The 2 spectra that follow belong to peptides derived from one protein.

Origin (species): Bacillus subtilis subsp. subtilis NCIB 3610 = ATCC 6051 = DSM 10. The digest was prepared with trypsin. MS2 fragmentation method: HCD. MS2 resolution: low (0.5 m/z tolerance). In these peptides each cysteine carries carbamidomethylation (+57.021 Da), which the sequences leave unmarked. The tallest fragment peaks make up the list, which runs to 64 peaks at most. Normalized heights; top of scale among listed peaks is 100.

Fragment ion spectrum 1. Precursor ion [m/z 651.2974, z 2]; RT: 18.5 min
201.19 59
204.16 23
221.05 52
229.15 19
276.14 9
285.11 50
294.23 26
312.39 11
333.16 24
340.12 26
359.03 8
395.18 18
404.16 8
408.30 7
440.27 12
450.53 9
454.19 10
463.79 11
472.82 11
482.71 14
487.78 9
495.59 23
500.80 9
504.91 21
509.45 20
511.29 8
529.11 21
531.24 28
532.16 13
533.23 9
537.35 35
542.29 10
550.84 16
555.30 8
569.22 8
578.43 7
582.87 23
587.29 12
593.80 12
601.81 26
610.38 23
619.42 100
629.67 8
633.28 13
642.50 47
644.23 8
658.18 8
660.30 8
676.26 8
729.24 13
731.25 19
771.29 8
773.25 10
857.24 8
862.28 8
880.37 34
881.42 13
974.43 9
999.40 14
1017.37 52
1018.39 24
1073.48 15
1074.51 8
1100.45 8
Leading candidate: HM[+15.9949]HGFGSHTFK [very strong, 99%]
Matched peaks:
201.19 59 ?
204.16 23 ?
221.05 52 ?
229.15 19 ?
276.14 9 y2-18
285.11 50 b2
294.23 26 y2
312.39 11 ?
333.16 24 ?
340.12 26 ?
359.03 8 ?
395.18 18 y3
404.16 8 b3-18
408.30 7 ?
440.27 12 ?
450.53 9 ?
454.19 10 ?
463.79 11 ?
472.82 11 ?
482.71 14 ?
487.78 9 ?
495.59 23 ?
500.80 9 ?
504.91 21 ?
509.45 20 y9(2+)
511.29 8 ?
529.11 21 ?
531.24 28 ?
532.16 13 ?
533.23 9 ?
537.35 35 ?
542.29 10 ?
550.84 16 ?
555.30 8 ?
569.22 8 ?
578.43 7 b10(2+)
582.87 23 y10(2+)
587.29 12 ?
593.80 12 ?
601.81 26 ?
610.38 23 ?
619.42 100 y5
629.67 8 ?
633.28 13 ?
642.50 47 p-18(2+)
644.23 8 ?
658.18 8 y6-18
660.30 8 ?
676.26 8 y6
729.24 13 ?
731.25 19 ?
771.29 8 ?
773.25 10 ?
857.24 8 ?
862.28 8 y8-18
880.37 34 y8
881.42 13 y8 M+1
974.43 9 ?
999.40 14 y9-18
1017.37 52 y9
1018.39 24 y9 M+1
1073.48 15 ?
1074.51 8 ?
1100.45 8 ?

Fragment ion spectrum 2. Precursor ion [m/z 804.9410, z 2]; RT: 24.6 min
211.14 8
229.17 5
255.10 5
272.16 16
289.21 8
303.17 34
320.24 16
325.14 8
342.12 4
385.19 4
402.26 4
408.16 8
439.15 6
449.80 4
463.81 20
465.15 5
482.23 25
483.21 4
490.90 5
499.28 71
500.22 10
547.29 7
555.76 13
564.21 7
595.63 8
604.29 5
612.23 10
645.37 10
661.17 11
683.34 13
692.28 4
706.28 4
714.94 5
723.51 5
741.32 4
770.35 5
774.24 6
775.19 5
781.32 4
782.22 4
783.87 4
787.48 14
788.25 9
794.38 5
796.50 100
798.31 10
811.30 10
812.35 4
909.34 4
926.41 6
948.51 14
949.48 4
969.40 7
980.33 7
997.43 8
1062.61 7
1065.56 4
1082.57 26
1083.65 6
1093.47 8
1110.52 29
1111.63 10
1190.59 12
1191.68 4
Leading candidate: YRVGANHQALPINR [very strong, 99%]
Matched peaks:
211.14 8 ?
229.17 5 ?
255.10 5 ?
272.16 16 y2-17
289.21 8 y2
303.17 34 b2-17
320.24 16 b2
325.14 8 ?
342.12 4 ?
385.19 4 y3-17
402.26 4 ?
408.16 8 ?
439.15 6 ?
449.80 4 ?
463.81 20 b8(2+)
465.15 5 ?
482.23 25 y4-17
483.21 4 y4-17 M+1
490.90 5 ?
499.28 71 y4
500.22 10 y4 M+1
547.29 7 b5
555.76 13 b10(2+)
564.21 7 ?
595.63 8 ?
604.29 5 ?
612.23 10 y5
645.37 10 y12(2+)
661.17 11 b6
683.34 13 y6
692.28 4 ?
706.28 4 ?
714.94 5 ?
723.51 5 y13(2+)
741.32 4 ?
770.35 5 a7
774.24 6 ?
775.19 5 ?
781.32 4 b7-17
782.22 4 ?
783.87 4 ?
787.48 14 ?
788.25 9 ?
794.38 5 y7-17
796.50 100 ?
798.31 10 b7
811.30 10 y7
812.35 4 y7 M+1
909.34 4 b8-17
926.41 6 b8
948.51 14 y8
949.48 4 y8 M+1
969.40 7 a9
980.33 7 b9-17
997.43 8 b9
1062.61 7 y9
1065.56 4 ?
1082.57 26 a10
1083.65 6 ?
1093.47 8 b10-17
1110.52 29 b10
1111.63 10 b10 M+1
1190.59 12 y11
1191.68 4 y11 M+1

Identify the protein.
Vegetative catalase (katA, P26901).

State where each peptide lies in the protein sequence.
HMHGFGSHTFK (190-200), YRVGANHQALPINR (343-356).

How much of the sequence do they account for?
25/483 residues (5%).